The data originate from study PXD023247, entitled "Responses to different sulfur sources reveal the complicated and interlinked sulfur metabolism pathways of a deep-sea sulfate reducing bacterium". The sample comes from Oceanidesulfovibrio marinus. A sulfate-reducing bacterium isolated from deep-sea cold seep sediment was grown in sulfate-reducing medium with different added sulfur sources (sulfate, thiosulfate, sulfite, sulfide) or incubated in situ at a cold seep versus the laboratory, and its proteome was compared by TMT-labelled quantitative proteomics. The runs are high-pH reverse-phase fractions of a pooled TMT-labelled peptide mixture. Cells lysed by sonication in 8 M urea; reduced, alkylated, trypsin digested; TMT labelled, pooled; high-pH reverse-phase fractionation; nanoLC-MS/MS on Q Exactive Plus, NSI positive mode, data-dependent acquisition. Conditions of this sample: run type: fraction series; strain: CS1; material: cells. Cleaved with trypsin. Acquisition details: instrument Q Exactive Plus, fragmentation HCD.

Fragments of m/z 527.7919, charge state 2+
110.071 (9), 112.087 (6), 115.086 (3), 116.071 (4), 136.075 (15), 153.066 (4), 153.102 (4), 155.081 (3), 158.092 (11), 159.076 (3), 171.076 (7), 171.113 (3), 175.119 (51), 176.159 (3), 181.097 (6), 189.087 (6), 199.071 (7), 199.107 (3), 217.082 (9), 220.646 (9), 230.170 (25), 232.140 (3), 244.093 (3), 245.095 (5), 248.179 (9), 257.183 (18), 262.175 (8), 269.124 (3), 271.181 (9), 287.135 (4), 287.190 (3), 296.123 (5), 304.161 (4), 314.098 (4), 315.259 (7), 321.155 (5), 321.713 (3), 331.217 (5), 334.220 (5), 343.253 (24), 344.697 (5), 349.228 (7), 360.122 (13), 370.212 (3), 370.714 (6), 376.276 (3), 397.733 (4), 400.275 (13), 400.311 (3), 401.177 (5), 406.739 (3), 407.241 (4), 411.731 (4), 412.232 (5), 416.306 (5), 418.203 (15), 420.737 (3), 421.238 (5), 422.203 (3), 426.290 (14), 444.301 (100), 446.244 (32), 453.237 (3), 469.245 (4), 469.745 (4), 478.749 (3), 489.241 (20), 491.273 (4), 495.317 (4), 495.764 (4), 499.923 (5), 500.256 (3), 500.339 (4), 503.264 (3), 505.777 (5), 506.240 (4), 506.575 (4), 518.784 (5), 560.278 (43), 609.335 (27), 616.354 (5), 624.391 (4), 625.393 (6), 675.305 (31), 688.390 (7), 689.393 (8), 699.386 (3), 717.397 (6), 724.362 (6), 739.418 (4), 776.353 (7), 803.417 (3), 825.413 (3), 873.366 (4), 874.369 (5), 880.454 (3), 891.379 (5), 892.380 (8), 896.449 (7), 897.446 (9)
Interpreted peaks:
175.119	y1
609.335	y5
724.362	y6
331.217	b1
446.244	b2
503.264	b3
616.354	b4
717.397	b5
880.454	b6
158.092	y1-NH3
321.155	y2-NH3
422.203	y3-NH3
699.386	b5-H2O
518.784	parent-H2O²⁺
112.087	imm(R-NH3)
136.075	imm(Y)
230.170	intact tag
Proposed peptide: [TMT6plex]-TN[Deamidated]GLTYR
Match probability: 0.99
Modified residues: a TMT 6/10/11-plex tag on the N-terminus and deamidation on N2
Precursor mass error: +3.3 ppm
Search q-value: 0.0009
From protein: Type IV pilus secretin PilQ (pilQ, A0A6P1ZIH4)
Order not fixed by the main ion series: none